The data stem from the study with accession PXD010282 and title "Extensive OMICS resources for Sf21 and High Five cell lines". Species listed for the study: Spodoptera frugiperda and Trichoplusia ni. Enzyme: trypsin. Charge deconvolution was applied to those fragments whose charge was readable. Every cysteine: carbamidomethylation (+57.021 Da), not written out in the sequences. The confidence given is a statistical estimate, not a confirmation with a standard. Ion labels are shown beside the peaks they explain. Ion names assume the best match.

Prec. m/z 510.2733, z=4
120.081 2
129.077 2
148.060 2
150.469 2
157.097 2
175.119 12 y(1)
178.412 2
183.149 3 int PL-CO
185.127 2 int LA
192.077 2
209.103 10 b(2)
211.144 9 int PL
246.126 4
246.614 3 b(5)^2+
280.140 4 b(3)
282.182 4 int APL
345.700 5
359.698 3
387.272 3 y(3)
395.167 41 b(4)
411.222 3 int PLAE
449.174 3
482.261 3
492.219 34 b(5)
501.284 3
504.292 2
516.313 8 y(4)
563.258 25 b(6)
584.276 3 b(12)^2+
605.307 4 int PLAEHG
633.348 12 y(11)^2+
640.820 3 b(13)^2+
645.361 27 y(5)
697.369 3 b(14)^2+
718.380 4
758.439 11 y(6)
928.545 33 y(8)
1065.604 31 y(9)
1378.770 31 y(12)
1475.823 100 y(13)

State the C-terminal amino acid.
Arginine (R).

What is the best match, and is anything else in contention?
AHADPAPLAEHGLIEELVR, 99%

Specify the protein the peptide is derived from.
E3 ubiquitin-protein ligase (LOC118281573, A0A9R0EBW5, Spodoptera frugiperda), residues 220 to 238; number of other genes with the same peptide: 2.

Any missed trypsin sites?
Missed cleavages: none.

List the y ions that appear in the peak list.
y1, y3, y4, y5, y6, y8, y9, y11, y12 and y13.